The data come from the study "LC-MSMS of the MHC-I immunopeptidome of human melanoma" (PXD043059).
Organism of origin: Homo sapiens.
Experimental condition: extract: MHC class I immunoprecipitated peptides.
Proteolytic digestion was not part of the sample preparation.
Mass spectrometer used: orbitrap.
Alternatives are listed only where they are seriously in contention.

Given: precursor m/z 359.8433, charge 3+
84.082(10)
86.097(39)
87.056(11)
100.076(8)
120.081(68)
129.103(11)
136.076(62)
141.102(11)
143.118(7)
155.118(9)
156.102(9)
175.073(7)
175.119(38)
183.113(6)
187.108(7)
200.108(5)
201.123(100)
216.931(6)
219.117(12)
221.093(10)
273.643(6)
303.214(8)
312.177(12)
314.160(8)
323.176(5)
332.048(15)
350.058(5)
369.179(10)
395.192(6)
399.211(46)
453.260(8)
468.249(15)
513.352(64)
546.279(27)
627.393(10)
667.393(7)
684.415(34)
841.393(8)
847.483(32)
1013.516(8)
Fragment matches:
175.12: y1
312.18: y2
399.21: y3
200.11: y3²⁺
546.28: y4
273.64: y4²⁺
323.18: y5²⁺
183.11: b2-CH4SO
369.18: b4-CH4SO
468.25: b5-CH4SO
219.12: a2
120.08: imm(F)
Interpretation: M[Oxidation]VADVFSHR
Conf.: 99%
Chemical formula: C46H72N14O14S
Bonds covered: 5 of 8
Protein: Ubiquitin carboxyl-terminal hydrolase 11 (USP11, P51784)
Taxon: Homo sapiens
Precursor neutral mass: 1076.508 Da
Order not fixed by the main ion series: M1-D4